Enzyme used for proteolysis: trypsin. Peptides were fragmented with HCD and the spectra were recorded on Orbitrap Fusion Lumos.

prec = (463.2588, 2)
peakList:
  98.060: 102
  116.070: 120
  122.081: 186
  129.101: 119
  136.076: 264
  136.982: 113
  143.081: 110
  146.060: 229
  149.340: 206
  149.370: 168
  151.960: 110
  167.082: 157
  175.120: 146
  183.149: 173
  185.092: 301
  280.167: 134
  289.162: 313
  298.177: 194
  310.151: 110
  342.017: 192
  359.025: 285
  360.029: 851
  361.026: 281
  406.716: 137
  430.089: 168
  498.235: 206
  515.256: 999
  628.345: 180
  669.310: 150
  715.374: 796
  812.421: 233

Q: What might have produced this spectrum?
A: LPSIPENR (confidence 99%)

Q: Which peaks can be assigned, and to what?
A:
| m/z | ion |
|---|---|
| 167.08 | internal PS-H2O |
| 175.12 | y1 |
| 183.15 | a2 |
| 185.09 | internal PS |
| 280.17 | b3-H2O |
| 289.16 | y2 |
| 298.18 | b3 |
| 406.72 | y7 2+ |
| 498.24 | y4-NH3 |
| 515.26 | y4 |
| 628.35 | y5 |
| 715.37 | y6 |
| 812.42 | y7 |

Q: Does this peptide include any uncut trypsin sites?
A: None.

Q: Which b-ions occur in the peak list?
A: b3.

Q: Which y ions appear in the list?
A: y1, y2, y4, y5, y6 and y7.